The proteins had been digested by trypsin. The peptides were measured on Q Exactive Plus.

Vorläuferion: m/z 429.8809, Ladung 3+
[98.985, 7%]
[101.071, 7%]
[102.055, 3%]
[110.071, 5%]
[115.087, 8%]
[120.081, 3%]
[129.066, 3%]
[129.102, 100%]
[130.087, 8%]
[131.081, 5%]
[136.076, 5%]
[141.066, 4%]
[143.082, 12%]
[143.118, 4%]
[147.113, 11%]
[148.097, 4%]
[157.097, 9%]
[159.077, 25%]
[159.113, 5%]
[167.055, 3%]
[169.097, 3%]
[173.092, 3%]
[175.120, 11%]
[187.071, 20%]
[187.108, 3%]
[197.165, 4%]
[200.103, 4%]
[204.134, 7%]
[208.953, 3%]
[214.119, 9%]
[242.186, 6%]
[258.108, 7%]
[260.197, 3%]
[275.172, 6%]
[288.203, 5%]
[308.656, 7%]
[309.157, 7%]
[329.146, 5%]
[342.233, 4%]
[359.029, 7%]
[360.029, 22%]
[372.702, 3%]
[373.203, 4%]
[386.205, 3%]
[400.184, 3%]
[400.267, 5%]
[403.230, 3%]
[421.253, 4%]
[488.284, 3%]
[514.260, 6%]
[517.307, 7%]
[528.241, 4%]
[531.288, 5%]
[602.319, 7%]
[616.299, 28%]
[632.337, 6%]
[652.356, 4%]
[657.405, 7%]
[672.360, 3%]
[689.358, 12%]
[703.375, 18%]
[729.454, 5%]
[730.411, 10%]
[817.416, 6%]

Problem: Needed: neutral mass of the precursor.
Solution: Using (m/z − 1.00728) × 3, the mass is 1286.621 Da.

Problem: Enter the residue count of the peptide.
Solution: 15 residues in total.

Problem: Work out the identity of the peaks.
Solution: y1 +K (147.113), y2 +G (204.134), y3 +A (275.172), y4 +Q (403.230), y5 +Q (531.288), y7 +SA (689.358), y9 +GA (817.416), b2 +DA (187.071), b3 +A (258.108), b4 +A (329.146), b5 +A (400.184), b7 +AG (528.241), y1-18 (129.102), y1-17 (130.087), y2-17 (187.108), y4-17 (386.205), y5-17 (514.260), a2 (159.077), int AAG (200.103), int AAA (214.119), imm(Q) (101.071)

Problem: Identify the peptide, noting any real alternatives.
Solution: DAAAAAGASAQQAGK, probability 99%

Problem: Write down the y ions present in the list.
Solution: y1, y2, y3, y4, y5, y7 and y9.